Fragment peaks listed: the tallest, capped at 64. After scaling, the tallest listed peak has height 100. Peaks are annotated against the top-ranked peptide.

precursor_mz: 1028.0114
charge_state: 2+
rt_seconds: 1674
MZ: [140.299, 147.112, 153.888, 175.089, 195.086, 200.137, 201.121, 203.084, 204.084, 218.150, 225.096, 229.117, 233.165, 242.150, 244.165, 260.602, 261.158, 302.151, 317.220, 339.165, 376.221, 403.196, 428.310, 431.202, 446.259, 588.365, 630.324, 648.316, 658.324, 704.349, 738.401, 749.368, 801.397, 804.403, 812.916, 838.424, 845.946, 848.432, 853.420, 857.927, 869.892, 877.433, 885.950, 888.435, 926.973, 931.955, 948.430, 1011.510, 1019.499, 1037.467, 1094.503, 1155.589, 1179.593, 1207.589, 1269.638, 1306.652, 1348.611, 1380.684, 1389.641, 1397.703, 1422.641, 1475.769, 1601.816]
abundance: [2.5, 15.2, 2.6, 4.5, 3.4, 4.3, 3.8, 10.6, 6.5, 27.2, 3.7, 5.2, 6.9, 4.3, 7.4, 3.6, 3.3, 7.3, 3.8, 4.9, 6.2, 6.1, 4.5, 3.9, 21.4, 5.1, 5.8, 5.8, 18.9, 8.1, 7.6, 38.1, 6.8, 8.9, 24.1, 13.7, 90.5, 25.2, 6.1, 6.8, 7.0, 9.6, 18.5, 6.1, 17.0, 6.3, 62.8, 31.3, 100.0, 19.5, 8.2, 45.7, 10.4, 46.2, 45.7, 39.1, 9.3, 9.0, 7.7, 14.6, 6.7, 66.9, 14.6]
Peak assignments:
147.112: y_1 +K
218.150: y_2 +A
317.220: y_3 +V
446.259: y_4 +E
648.316: y_6 +SD
749.368: y_7 +T
848.432: y_8 +V
1155.589: y_11 +HGI
1269.638: y_12 +N
1397.703: y_13 +Q
812.916: y_15++ +NL
877.433: y_16++ +E
926.973: y_17++ +V
203.084: b_2 +AM
302.151: b_3 +V
431.202: b_4 +E
658.324: b_6 +NL
1037.467: b_9 +QNH
1094.503: b_10 +G
1207.589: b_11 +I
1306.652: b_12 +V
704.349: b_13++ +T
869.892: b_16++ +SDE
200.137: y_2-H2O
201.121: y_2-NH3
1380.684: y_13-NH3
804.403: y_15-NH3++
175.089: a_2
403.196: a_4
630.324: a_6
1179.593: a_11
1019.499: precursor-NH3++
195.086: int HG
229.117: int VE
242.150: int LQ
Interpretation: AMVENLQNHGIVTSDEVAK (confidence 99%)
Formula: C86H143N25O31S
Mass error: -1.0 ppm
Bond coverage: 15 of 18
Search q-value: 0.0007
Precursor neutral mass: 2054.008 Da
Residues the ladder does not order: A1-M2, N5-L6, S14-D15

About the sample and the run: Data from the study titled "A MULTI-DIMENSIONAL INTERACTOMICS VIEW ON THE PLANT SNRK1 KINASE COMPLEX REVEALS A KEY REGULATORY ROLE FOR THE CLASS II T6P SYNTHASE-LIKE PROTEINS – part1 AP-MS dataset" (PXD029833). Sample: Arabidopsis thaliana. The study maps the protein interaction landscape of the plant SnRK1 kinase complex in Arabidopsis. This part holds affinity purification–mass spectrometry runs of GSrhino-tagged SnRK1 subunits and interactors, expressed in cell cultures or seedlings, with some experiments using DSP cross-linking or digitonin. Proteolytic enzyme: trypsin.